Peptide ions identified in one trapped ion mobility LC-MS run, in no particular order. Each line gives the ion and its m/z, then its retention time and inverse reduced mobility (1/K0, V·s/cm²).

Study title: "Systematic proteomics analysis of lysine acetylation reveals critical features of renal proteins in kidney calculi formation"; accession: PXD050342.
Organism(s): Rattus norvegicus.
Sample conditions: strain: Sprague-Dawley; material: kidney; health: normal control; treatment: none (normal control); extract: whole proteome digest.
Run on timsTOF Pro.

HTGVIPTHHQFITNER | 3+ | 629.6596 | 16.5 min | 0.905
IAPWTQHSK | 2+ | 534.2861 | 14.5 min | 0.909
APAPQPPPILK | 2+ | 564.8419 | 40.4 min | 0.963
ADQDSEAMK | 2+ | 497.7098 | 6.6 min | 0.824
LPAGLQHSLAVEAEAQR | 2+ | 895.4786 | 42.5 min | 1.139
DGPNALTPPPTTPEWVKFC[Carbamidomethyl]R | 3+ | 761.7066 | 64.5 min | 0.923
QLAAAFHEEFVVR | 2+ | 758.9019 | 50.1 min | 1.094
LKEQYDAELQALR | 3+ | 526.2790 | 38.6 min | 0.888
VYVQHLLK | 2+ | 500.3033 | 24.7 min | 0.899
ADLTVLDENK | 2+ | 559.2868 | 32.7 min | 0.895
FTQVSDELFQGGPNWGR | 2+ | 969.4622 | 67.2 min | 1.153
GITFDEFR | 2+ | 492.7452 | 50.1 min | 0.842
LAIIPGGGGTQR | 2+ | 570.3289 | 35.8 min | 0.904
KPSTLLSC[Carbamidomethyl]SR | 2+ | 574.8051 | 12.3 min | 0.923
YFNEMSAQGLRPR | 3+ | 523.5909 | 33.7 min | 0.878
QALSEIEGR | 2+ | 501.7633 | 20.3 min | 0.886
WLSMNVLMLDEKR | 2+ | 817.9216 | 72.5 min | 1.148
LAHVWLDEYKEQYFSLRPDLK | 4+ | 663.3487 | 65.5 min | 0.939
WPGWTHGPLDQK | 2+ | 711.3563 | 46.9 min | 1.006
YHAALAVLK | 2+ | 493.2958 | 25.6 min | 0.874
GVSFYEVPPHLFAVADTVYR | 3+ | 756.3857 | 79.0 min | 0.941
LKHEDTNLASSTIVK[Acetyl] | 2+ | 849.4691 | 27.7 min | 1.128
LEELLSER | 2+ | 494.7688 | 32.5 min | 0.888
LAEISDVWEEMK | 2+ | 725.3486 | 69.1 min | 1.036
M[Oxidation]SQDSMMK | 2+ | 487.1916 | 8.6 min | 0.848
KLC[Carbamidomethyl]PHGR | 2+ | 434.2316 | 4.7 min | 0.796
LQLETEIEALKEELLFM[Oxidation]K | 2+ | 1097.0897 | 80.8 min | 1.348
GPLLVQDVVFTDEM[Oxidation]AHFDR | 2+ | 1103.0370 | 72.0 min | 1.273
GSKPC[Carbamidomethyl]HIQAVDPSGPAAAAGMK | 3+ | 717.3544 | 22.7 min | 0.911
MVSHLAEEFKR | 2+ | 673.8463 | 21.0 min | 1.026
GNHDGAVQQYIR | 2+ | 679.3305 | 18.1 min | 0.980
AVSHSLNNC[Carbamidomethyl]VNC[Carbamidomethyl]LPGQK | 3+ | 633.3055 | 23.1 min | 0.857
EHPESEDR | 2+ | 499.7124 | 4.3 min | 0.828
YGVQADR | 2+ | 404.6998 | 8.8 min | 0.765
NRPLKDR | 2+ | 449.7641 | 4.2 min | 0.804
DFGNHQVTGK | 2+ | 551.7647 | 9.0 min | 0.896
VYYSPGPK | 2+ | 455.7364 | 14.3 min | 0.812
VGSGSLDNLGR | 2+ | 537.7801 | 23.0 min | 0.860
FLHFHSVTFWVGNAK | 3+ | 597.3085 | 61.8 min | 0.831
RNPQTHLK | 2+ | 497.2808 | 5.9 min | 0.842
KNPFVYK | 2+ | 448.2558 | 15.8 min | 0.849
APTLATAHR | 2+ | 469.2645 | 8.8 min | 0.847
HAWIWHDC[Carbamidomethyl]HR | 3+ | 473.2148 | 16.0 min | 0.786
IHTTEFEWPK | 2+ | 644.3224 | 40.1 min | 0.988
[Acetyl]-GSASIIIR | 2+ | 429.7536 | 33.4 min | 0.809
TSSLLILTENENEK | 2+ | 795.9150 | 53.0 min | 1.072
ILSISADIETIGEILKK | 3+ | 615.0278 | 80.8 min | 0.919
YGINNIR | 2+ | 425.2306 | 22.5 min | 0.810
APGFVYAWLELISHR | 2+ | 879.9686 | 83.3 min | 1.168
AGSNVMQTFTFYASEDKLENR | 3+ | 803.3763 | 66.8 min | 1.036
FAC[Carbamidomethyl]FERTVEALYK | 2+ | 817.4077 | 57.9 min | 1.128
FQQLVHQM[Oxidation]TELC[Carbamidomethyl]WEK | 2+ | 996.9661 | 44.4 min | 1.196
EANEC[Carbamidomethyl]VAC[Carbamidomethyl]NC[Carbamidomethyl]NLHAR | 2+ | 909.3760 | 11.3 min | 1.123
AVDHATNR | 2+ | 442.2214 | 4.2 min | 0.792
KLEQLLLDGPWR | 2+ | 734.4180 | 67.7 min | 1.035
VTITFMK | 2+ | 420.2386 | 44.3 min | 0.777
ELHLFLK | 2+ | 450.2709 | 45.2 min | 0.831
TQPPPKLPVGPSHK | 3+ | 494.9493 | 16.8 min | 0.808
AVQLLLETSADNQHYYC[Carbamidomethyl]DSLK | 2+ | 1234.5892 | 58.0 min | 1.316
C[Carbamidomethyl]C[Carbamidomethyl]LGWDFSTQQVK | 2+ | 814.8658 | 56.1 min | 1.061
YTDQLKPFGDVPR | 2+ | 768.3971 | 40.3 min | 1.055
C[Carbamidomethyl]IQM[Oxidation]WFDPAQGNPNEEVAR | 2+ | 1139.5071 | 60.3 min | 1.250